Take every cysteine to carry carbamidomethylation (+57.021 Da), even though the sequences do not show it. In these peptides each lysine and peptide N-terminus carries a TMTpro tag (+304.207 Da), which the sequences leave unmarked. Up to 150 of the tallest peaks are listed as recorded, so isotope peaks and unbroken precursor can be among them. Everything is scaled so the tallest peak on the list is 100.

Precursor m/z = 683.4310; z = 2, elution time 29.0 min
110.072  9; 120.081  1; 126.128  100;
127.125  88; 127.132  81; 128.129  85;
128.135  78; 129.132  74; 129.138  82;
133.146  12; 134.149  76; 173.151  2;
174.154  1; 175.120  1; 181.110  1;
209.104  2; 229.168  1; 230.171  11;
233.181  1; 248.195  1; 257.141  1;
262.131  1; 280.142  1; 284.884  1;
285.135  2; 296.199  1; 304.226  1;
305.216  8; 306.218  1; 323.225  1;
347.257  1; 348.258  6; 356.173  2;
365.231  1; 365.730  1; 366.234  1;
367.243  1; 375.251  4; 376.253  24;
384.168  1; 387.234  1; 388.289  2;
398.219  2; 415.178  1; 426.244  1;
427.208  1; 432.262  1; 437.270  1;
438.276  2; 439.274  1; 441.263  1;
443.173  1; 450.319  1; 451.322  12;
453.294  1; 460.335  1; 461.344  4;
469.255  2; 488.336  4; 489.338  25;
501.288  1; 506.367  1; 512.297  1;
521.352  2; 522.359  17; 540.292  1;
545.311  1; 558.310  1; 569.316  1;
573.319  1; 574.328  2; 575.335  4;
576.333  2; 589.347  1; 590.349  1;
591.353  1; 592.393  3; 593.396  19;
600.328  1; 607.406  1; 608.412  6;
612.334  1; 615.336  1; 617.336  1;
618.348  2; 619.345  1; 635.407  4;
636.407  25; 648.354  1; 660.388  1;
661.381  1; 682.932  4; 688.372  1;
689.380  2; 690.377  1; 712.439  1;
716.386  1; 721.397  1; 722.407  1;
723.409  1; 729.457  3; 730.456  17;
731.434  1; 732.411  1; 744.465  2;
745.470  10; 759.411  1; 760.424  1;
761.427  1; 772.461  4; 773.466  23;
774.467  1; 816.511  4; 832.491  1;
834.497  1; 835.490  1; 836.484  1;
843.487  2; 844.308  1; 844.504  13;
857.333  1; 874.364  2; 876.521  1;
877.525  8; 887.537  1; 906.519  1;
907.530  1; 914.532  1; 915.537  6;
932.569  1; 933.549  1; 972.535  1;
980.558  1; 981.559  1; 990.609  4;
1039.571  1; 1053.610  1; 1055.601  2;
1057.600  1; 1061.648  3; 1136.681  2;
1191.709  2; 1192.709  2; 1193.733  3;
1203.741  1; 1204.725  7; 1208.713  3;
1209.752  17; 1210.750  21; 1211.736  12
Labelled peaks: 451.322 [y1 +K] | 522.359 [y2 +A] | 593.396 [y3 +A] | 730.456 [y4 +H] | 365.730 [y4^2] | 877.525 [y5 +F] | 990.609 [y6 +L] | 376.253 [b1 +A] | 489.338 [b2 +L] | 636.407 [b3 +F] | 773.466 [b4 +H] | 387.234 [b4^2] | 844.504 [b5 +A] | 915.537 [b6 +A] | 348.258 [a1] | 461.344 [a2] | 608.412 [a3] | 745.470 [a4] | 816.511 [a5] | 181.110 [internal-HA-CO] | 209.104 [internal-HA] | 257.141 [internal-FH-CO] | 280.142 [internal-HAA] | 285.135 [internal-FH] | 356.173 [internal-FHA] | 398.219 [internal-LFH] | 427.208 [internal-FHAA] | 469.255 [internal-LFHA] | 110.072 [Imm-H] | 120.081 [Imm-F] | 305.216 [intact tag] | 126.128 [reporter ion] | 127.125 [reporter ion] | 127.132 [reporter ion] | 128.129 [reporter ion] | 128.135 [reporter ion] | 129.132 [reporter ion] | 129.138 [reporter ion] | 133.146 [reporter ion] | 134.149 [reporter ion] | 306.218 [intact tag 13C] | 366.234 [y4^2 13C] | 774.467 [b4 13C]
Possible identities:
1. ALFHAAK - almost certain
Monoisotopic mass: 1364.8426 Da
Explained intensity: 82%
Cleavages seen: 6 of 6
Neutral mass: 1364.847 Da
Order taken from the database: none

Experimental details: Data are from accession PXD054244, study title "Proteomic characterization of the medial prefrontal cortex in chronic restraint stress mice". Taxon: Mus musculus. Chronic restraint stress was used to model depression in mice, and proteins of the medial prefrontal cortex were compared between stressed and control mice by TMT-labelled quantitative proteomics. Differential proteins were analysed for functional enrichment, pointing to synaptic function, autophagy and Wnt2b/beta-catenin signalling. Sample conditions: material: medial prefrontal cortex. Proteins were subjected to digestion with trypsin. Measurements were performed with Orbitrap Fusion Lumos as the instrument.